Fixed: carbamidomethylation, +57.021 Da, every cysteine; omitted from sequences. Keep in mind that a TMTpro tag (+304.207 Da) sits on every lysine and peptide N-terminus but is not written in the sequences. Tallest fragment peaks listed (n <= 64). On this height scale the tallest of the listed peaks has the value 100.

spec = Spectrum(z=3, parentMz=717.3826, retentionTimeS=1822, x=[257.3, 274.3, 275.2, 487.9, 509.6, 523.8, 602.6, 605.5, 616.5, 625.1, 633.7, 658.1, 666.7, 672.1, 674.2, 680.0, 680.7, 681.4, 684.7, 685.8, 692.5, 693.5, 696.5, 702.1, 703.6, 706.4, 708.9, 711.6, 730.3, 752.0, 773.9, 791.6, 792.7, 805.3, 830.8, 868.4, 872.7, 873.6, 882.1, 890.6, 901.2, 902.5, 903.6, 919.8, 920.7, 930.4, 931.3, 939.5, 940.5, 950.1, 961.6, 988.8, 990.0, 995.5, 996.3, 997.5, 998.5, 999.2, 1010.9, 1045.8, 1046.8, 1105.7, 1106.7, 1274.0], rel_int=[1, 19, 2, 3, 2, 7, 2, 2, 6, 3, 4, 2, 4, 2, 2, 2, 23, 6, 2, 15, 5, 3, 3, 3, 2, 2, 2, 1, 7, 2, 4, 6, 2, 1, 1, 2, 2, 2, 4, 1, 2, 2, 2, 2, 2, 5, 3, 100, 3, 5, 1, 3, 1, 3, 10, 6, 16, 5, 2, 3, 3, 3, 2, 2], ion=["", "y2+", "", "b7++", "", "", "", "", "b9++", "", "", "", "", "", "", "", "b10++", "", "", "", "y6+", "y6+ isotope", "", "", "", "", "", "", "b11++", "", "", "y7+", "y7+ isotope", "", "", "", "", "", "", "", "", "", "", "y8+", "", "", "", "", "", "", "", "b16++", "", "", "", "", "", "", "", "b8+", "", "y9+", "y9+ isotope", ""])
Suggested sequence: RGALQGSAWQVSSEDVR (firm, 99%)
PTMs: only the fixed ones
Elemental formula: C85[13C]7H149N27[15N]2O30
Calculated monoisotopic mass: 2149.1201 Da
Bonds covered: 7 of 16
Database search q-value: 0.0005
Neutral mass: 2149.126 Da
Order not shown by the fragments: R1-S7, S12-D15

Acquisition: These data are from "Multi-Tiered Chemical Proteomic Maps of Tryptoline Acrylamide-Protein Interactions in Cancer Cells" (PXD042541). Organism of origin: Homo sapiens. Experimental condition: strain: Ramos; material: cells. The digest was prepared with trypsin. Spectra were acquired by CID fragmentation. Fragment tolerance: 0.5 m/z.